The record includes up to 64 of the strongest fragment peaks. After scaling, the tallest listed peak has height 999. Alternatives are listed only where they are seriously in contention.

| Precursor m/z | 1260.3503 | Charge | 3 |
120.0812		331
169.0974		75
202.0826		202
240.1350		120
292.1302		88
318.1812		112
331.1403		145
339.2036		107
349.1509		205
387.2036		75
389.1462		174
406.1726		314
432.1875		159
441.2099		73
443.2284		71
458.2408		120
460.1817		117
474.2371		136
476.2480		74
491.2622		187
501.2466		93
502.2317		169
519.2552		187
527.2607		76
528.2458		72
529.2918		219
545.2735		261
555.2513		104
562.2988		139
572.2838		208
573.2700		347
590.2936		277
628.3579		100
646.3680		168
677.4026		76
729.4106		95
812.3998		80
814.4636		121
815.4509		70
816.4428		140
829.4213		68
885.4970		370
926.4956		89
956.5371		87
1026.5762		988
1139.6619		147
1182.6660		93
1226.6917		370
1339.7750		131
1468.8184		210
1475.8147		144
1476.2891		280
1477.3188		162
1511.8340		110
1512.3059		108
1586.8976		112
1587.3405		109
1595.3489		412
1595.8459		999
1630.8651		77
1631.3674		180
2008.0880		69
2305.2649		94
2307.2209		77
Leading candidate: NSFGLAPAAPLQVHAPLSPNQTVEISLPLSTVGSVMK(+8)
Certainty: 0.90
Close rivals: none
Calculated monoisotopic mass: 3778.0219 Da | Precursor error: +1.9 ppm | Explained intensity: 59% | Cleavages seen: 17 of 36 | Species: Homo sapiens
Ion assignments:
Imm-F: 120.0812
int AP: 169.0974
b2: 202.0826
int APA: 240.1350
int SFG: 292.1302
int FGL: 318.1812
b3-H2O: 331.1403
int PLQ: 339.2036
b3: 349.1509
b4-NH3: 389.1462
b4: 406.1726
int PNQT: 441.2099
int NQTV: 443.2284
a5: 491.2622
b5-H2O: 501.2466
b5-NH3: 502.2317
b5: 519.2552
y5: 529.2918
a6: 562.2988
b6-H2O: 572.2838
b6-NH3: 573.2700
b6: 590.2936
y6: 628.3579
int PLQVHA: 646.3680
y7: 729.4106
b9-NH3: 812.3998
y8: 816.4428
b9: 829.4213
b19-NH3 2+: 926.4956
y10: 1026.5762
y11: 1139.6619
y12: 1226.6917
y13: 1339.7750
y14: 1468.8184
y28 2+: 1475.8147
y19: 2008.0880
y22: 2305.2649

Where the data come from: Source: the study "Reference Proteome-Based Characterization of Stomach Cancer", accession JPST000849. The sample derives from Homo sapiens. Sample details: strain: SNU-1; material: cells; health: stomach cancer; fraction: fraction 7. The protein sample was treated with trypsin for digestion. MS2 spectra: HCD, acquired on Q Exactive.